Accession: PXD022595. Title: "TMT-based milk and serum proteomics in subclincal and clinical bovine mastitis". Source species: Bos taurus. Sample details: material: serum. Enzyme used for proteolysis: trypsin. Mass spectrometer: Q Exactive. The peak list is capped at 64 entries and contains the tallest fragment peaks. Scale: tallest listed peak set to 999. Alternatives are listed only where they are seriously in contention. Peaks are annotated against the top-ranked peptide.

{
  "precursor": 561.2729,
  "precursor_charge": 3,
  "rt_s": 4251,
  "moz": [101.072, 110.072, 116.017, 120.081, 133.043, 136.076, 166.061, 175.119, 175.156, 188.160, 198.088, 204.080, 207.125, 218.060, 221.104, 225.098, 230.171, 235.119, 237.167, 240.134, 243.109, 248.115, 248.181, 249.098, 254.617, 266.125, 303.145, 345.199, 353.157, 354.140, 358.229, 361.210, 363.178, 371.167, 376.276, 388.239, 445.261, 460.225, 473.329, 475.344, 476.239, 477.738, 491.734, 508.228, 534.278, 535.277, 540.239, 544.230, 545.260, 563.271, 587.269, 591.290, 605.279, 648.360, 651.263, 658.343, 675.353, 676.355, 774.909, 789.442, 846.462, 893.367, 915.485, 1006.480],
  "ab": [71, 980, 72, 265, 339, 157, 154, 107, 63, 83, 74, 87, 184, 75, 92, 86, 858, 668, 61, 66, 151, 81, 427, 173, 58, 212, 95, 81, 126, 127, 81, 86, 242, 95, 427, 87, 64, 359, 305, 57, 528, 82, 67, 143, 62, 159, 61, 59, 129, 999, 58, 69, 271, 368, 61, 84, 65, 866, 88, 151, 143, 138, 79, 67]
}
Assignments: 101.072 = immonium Q, 110.072 = immonium H, 133.043 = immonium C(cam), 207.125 = internal-PH-CO, 218.060 = internal-GC[Carbamidomethyl], 225.098 = y2-H2O+, 230.171 = intact tag, 235.119 = internal-PH, 243.109 = y2+, 254.617 = y4++, 266.125 = internal-HQ, 303.145 = y5++, 353.157 = y3-H2O+, 354.140 = y3-NH3+, 361.210 = b1+, 363.178 = internal-PHQ, 371.167 = y3+, 476.239 = b2+, 508.228 = y4+, 535.277 = a3+, 545.260 = b3-H2O+, 563.271 = b3+, 587.269 = y5-H2O+, 605.279 = y5+, 648.360 = a4+, 658.343 = b4-H2O+, 676.355 = b4+, 789.442 = b5+, 846.462 = b6+, 893.367 = y8+, 1006.480 = b7+
Proposed sequence: [TMT6plex]-MN[Deamidated]SLLGC[Carbamidomethyl]APHQHS, probability 99%
Bond coverage: 11 of 12
Protein's organism: Bos taurus
Observed mass: 1680.797 Da
Order taken from the database: H12-S13